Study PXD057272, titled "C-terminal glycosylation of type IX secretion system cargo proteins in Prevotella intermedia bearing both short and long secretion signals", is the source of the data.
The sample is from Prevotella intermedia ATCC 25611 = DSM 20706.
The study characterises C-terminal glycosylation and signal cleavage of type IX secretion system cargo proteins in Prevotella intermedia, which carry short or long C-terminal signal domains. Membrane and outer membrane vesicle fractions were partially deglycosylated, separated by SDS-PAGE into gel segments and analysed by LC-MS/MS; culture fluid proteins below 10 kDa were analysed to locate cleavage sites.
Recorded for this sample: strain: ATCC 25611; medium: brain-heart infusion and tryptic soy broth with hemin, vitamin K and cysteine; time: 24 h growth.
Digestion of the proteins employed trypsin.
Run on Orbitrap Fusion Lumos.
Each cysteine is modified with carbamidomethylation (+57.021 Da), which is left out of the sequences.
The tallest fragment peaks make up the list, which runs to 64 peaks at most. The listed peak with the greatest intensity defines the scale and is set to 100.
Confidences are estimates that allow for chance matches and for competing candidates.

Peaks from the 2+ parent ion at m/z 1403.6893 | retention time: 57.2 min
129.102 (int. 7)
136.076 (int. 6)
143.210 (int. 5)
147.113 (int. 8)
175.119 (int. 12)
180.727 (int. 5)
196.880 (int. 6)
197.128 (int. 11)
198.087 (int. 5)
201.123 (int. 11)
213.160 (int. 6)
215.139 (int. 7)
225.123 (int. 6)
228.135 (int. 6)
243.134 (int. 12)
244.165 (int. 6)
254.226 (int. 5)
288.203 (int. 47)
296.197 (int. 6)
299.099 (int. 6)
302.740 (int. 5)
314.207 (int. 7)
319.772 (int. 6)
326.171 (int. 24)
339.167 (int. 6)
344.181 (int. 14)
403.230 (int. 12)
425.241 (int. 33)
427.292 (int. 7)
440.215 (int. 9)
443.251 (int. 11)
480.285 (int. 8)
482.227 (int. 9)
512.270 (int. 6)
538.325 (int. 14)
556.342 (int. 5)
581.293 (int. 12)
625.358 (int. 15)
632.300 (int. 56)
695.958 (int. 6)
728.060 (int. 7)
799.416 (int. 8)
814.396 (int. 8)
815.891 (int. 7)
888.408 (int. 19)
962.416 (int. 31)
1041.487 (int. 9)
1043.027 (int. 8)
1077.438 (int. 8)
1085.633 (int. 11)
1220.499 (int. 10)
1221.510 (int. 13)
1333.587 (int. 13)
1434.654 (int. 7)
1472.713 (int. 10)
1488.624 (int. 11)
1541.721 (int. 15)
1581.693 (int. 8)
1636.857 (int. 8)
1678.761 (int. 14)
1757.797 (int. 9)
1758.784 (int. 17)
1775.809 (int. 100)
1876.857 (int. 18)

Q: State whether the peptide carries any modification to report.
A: Yes. Modification(s): methylation on E16.

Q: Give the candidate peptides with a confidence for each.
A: ELTVLSSSLTPPFTIE(+14.02)DNTDGGDDLR, very likely, 90%

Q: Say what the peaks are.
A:
| m/z | ion |
|---|---|
| 175.119 | y1 |
| 201.123 | TV internal |
| 213.160 | VL internal |
| 215.139 | a2 |
| 225.123 | b2-18 |
| 243.134 | b2 |
| 288.203 | y2 |
| 296.197 | LTV-18 internal |
| 314.207 | LTV internal |
| 326.171 | b3-18 |
| 344.181 | b3 |
| 403.230 | y3 |
| 425.241 | b4-18 |
| 427.292 | LTVL internal |
| 443.251 | b4 |
| 538.325 | b5-18 |
| 625.358 | b6-18 |
| 632.300 | y6 |
| 799.416 | b8-18 |
| 888.408 | y16^2+ |
| 962.416 | y9 |
| 1077.438 | y10 |
| 1220.499 | y11 |
| 1221.510 | y11 13C |
| 1333.587 | y12 |
| 1581.693 | y14 |
| 1678.761 | y15 |
| 1757.797 | y16-18 |
| 1758.784 | y16-17 |
| 1775.809 | y16 |
| 1876.857 | y17 |

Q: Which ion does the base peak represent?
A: m/z 1775.809 is labelled y16, which refers to the last 16 residues (PPFTIEDNTDGGDDLR), charge 1+.